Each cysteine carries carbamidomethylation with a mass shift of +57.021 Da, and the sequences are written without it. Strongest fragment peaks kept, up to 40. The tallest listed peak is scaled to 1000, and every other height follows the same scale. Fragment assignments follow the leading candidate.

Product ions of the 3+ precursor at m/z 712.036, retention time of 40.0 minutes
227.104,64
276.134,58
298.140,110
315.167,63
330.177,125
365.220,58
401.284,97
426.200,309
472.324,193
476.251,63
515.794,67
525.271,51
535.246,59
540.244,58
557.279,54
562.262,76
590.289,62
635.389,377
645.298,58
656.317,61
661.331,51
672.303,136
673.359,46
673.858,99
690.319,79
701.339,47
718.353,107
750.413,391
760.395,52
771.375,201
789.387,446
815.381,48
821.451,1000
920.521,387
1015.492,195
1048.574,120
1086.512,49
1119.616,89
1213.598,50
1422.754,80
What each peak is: 401.28 -> y3, 472.32 -> y4, 635.39 -> y5, 750.41 -> y6, 821.45 -> y7, 920.52 -> y8, 1048.57 -> y9, 1119.62 -> y10, 673.36 -> y12^2+, 476.25 -> b4, 590.29 -> b6, 661.33 -> b7, 718.35 -> b8, 789.39 -> b9, 1015.49 -> b11, 1086.51 -> b12, 515.79 -> y9-H2O^2+, 330.18 -> b3-H2O, 771.38 -> b9-H2O, 227.10 -> internal PE, 276.13 -> internal FQ, 298.14 -> internal APE, 426.20 -> internal PEAQ, 525.27 -> internal PEAQV
Peptide candidates: {"VTFQGGAGAPEAQVADYALLR": 0.99}
Formula: C95H148N26O30
Monoisotopic mass: 2133.0855 Da
Intensity explained: 81%
Backbone bonds with an ion: 13 of 20
Protein: Lipoprotein (CCNA_01344, A0A0H3C7V0)
Location: 60-80
Observed mass: 2133.086 Da
Stretches of unproven order: V1-Q4, P10-E11, L19-R21

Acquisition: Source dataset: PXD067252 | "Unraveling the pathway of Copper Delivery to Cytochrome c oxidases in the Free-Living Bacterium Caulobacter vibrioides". The sample analysed here came from Caulobacter vibrioides NA1000. Sample conditions: strain: NA1000; material: whole cells. Digestion of the proteins employed trypsin. The measurements were made on timsTOF Pro.